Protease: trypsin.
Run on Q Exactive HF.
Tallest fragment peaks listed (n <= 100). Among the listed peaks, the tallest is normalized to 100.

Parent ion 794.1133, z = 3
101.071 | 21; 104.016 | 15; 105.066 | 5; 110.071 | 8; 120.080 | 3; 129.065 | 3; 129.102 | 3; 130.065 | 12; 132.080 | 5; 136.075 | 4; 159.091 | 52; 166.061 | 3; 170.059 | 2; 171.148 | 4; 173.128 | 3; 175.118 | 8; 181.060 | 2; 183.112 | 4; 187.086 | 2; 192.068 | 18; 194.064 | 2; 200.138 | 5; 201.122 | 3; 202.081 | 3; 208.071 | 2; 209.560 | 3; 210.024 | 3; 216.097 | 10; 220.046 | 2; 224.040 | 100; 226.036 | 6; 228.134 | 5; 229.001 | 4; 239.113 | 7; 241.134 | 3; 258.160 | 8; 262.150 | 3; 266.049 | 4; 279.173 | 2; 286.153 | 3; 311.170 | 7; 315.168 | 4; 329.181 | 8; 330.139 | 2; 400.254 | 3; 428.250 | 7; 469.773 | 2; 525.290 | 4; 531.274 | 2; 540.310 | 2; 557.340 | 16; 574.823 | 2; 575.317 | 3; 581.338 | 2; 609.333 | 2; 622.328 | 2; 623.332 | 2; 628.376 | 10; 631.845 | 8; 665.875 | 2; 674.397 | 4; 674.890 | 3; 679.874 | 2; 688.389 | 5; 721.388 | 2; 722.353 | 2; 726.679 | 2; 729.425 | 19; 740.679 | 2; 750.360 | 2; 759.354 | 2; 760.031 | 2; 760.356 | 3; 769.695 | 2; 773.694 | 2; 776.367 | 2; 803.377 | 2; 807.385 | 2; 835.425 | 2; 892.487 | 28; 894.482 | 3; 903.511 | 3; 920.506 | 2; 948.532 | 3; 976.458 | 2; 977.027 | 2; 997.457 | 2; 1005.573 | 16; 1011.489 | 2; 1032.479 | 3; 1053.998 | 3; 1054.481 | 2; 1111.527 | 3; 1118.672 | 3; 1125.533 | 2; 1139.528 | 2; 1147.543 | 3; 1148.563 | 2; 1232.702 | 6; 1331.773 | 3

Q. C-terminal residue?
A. Arginine, symbol R.

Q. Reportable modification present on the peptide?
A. No modification to report.

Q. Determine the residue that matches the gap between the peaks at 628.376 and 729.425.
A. The residue mass of threonine (T) is 101.048, which matches the gap of 101.049.

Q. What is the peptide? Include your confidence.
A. LSQVIDKHQVNILYTAPTAIR (99%)

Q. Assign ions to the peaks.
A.
101.071,Imm-Q
110.071,Imm-H
136.075,Imm-Y
173.128,a2
175.118,y1
183.112,b2-H2O
201.122,b2
279.173,y5++
311.170,b3-H2O
315.168,SQV internal
329.181,b3
400.254,a4
428.250,b4
525.290,b9++
540.310,y5-NH3
557.340,y5
574.823,b10++
623.332,b11-NH3++
628.376,y6
631.845,b11++
679.874,b12-NH3++
688.389,b12++
729.425,y7
892.487,y8
903.511,b8-H2O
920.506,y16++
1005.573,y9
1232.702,y11
1331.773,y12

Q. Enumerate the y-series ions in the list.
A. y1, y5, y6, y7, y8, y9, y11, y12 and y16.

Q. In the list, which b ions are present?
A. b2, b3, b4, b9, b10, b11 and b12.

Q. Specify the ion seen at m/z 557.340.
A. The identity of the m/z 557.340 peak is y5: the last 5 residues (PTAIR), charge 1+.